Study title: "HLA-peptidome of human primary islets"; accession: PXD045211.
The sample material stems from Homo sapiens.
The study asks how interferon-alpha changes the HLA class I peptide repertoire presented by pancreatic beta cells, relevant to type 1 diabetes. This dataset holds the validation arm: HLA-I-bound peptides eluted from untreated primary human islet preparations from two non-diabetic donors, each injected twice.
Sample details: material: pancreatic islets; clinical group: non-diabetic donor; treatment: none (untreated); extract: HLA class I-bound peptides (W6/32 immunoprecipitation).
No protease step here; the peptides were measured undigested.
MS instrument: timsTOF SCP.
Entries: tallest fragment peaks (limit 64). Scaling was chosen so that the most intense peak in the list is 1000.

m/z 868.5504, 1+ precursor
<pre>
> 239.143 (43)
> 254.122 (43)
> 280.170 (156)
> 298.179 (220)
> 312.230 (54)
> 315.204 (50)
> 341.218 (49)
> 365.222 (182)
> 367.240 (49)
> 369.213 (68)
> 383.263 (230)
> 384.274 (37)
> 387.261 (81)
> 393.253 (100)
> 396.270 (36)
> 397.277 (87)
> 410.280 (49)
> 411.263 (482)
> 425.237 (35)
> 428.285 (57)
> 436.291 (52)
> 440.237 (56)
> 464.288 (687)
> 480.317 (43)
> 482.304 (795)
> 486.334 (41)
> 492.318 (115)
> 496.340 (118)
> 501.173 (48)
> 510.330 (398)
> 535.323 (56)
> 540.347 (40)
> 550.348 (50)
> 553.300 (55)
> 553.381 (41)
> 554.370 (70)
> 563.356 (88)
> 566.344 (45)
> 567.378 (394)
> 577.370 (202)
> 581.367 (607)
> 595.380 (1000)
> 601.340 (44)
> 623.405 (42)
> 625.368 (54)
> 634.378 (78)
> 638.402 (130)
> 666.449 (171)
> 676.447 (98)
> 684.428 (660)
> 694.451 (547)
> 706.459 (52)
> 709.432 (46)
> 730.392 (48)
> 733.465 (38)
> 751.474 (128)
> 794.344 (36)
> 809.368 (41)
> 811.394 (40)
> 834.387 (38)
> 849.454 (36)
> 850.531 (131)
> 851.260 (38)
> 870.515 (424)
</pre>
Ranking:
- ALPTVLVGV: 99%
Mods: none
Elemental formula: C41H73N9O11
Calculated mass: 867.5430 Da
Intensity explained: 61%
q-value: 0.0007
From protein: Procollagen-lysine,2-oxoglutarate 5-dioxygenase 1 (PLOD1, Q02809)
Residues: 284-292
Organism: Homo sapiens
Matched peaks: b6 = 595.38 | b5 = 482.30 | b5-H2O = 464.29 | y7 = 684.43 | b7 = 694.45 | LPTV internal = 411.26 | PTVLV internal = 510.33 | PTV internal = 298.18 | b6-H2O = 577.37 | b4-H2O = 365.22 | a7 = 666.45 | PTV-H2O internal = 280.17 | parent-H2O = 850.53 | b8 = 751.47 | b7-H2O = 676.45 | y4 = 387.26 | VLV internal = 312.23 | y5 = 486.33 | b8-H2O = 733.47